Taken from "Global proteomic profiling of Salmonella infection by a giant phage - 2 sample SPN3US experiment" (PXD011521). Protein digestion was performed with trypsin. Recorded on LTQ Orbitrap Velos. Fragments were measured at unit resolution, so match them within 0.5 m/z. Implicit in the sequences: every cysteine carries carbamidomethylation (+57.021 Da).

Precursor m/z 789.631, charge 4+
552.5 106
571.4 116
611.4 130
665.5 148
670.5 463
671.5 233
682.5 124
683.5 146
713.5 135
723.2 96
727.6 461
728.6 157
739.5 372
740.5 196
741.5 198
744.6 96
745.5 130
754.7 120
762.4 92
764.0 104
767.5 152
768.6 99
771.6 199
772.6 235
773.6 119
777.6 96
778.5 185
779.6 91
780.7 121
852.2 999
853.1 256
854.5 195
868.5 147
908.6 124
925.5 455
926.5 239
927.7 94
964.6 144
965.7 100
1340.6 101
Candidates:
#1 AEADLAVALEENNIPFEYQLGEGAFYGPK (highly likely)
PTMs: none
Bonds covered: 11 of 28
Neutral mass: 3154.495 Da
Fragment matches: 611.4 = y5 | 682.5 = y6 | 739.5 = y7 | 868.5 = y8 | 925.5 = y9 | 852.2 = y15++ | 908.6 = y16++ | 571.4 = b6 | 670.5 = b7 | 741.5 = b8 | 854.5 = b9 | 1340.6 = b13 | 727.6 = b14++ | 713.5 = a8 | 665.5 = y12++ or y6-NH3 | 671.5 = b7 isotope | 740.5 = y7 isotope | 926.5 = y9 isotope